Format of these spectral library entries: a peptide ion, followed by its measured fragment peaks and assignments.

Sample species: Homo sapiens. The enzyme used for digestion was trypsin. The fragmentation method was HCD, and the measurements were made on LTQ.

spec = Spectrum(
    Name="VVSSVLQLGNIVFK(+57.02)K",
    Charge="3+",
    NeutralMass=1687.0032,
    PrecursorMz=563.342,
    data=[(120.080,9,"imm F"),(129.102,6,"y1-H2O"),(130.086,5,"y1-NH3"),(131.118,4),(136.076,3),(141.102,8),(147.076,5,"int. SS-CO"),(147.113,6,"y1"),(159.092,3),(159.112,7,"int. VS-CO"),(169.097,7,"int. VS-H2O"),(171.149,100,"a2"),(172.071,5,"int. GN"),(175.071,11,"int. SS"),(185.164,9,"int. VL-CO"),(186.123,19),(187.107,8,"int. VS"),(197.129,3),(199.144,34,"b2"),(213.160,5,"int. VL"),(214.155,4,"int. LQ-CO"),(228.133,7,"int. NI"),(238.118,5),(242.149,20,"int. LQ"),(256.129,52,"int. VSS-H2O"),(268.166,3,"b3-H2O"),(274.139,31,"int. VSS"),(285.154,15,"int. LGN"),(316.164,13),(327.204,4,"int. NIV"),(332.228,31,"y2"),(333.193,9,"int. FK(+57.02)"),(337.188,4),(341.218,6,"int. VLQ"),(355.198,11,"b4-H2O"),(369.214,4),(373.210,4,"b4"),(384.223,7,"int. GNIV"),(387.222,16,"int. SSVL"),(398.240,4,"int. LGNI"),(432.262,4,"int. VFK(+57.02)"),(445.120,9),(454.267,6,"b5-H2O"),(479.296,34,"y3"),(481.281,4),(497.316,3),(509.269,8),(515.278,7),(526.303,4),(543.330,5),(569.376,7),(578.363,26,"y4"),(608.883,4),(691.448,7,"y5"),(805.494,5,"y6"),(806.514,4),(825.480,4),(862.511,42,"y7"),(958.595,3),(975.594,32,"y8"),(1085.681,3),(1086.631,14,"y9-NH3"),(1103.651,14,"y9"),(1216.736,12,"y10")]
)
Match probability: 0.90